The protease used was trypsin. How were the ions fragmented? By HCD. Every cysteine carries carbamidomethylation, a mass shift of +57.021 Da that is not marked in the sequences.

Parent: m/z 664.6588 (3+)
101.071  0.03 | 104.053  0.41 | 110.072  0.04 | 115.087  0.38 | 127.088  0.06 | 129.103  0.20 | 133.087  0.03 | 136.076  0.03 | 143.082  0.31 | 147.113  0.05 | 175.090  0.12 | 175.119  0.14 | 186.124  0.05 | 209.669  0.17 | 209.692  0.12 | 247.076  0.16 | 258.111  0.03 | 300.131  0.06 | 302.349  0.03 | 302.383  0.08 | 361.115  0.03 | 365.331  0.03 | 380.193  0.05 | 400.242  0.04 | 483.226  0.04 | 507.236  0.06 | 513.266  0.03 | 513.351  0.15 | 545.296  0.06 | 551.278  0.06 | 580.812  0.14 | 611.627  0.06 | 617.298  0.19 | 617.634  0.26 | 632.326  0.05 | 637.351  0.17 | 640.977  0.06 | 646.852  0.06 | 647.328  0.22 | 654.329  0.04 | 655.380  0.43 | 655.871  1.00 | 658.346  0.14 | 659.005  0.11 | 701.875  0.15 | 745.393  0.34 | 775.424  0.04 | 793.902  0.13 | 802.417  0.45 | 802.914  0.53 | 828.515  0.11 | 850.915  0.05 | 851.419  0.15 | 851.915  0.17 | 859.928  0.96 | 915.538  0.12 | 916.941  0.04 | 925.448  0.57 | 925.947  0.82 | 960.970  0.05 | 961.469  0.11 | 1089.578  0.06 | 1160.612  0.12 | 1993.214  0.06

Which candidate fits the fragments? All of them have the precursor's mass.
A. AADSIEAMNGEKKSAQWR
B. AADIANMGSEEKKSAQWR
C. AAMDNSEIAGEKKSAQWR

The answer is AAMDNSEIAGEKKSAQWR, option C. Compare the matched b and y ions: 9 for A, 7 for B and 15 for C.

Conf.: 0.99
Ion assignments: 859.928 y15^2 | 925.947 y16^2 isotope | 925.448 y16^2 | 802.914 y14^2 isotope | 802.417 y14^2 | 104.053 M immonium | 115.087 a2 | 745.393 y13^2 | 143.082 b2 | 617.634 y16^3 isotope | 647.328 y5 | 617.298 y16^3 | 637.351 y11^2 | 851.915 y15-NH3^2 isotope | 247.076 int(MD) | 701.875 y12^2 | 851.419 y15-NH3^2 | 580.812 y10^2 | 175.119 y1 | 793.902 y14-NH3^2 | 1160.612 y10 | 1089.578 y9 | 640.977 y17^3 | 545.296 y9^2 | 850.915 y15-H2O^2 | 960.970 y17^2 | 916.941 y16-NH3^2 | 775.424 y6 | 101.071 Q immonium | 258.111 int(AGE)